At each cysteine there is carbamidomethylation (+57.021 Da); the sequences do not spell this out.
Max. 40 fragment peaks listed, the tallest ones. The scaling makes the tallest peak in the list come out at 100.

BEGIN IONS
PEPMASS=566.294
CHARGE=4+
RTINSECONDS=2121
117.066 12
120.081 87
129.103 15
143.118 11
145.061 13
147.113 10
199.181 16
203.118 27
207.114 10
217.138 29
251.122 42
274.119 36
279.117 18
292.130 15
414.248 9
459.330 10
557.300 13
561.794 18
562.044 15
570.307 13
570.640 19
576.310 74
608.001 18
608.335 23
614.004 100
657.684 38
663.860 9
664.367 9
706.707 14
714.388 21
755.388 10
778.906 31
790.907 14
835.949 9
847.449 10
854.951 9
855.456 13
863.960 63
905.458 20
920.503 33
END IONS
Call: GSFMLGLETHDRKSEDKLAK (confident)
Molecular formula: C97H160N28O32S
Calculated mass: 2261.1474 Da
Share of listed intensity explained: 75%
Organism: Homo sapiens
Residues the ladder does not order: G1-S2, H10-D16, K17-A19
Ions assigned:
- 614.004: y16+++
- 120.081: immonium F
- 576.310: y15+++
- 863.960: y15++
- 251.122: int FM-CO
- 657.684: y17+++
- 274.119: b3-H2O+
- 920.503: y16++
- 778.906: y13++
- 714.388: y12++
- 279.117: int FM
- 561.794: parent-H2O++++
- 292.130: b3+
- 129.103: y1-H2O+
- 562.044: parent-NH3++++
- 706.707: y18+++
- 557.300: y14+++
- 145.061: b2+
- 855.456: y15-H2O++ isotope
- 117.066: a2+
- 459.330: y4+
- 147.113: y1+
- 664.367: y11++ isotope
- 663.860: y11++
- 854.951: y15-H2O++

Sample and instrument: The biological material was derived from Homo sapiens. Digestion of the proteins employed trypsin. The experiment used HCD for fragmentation.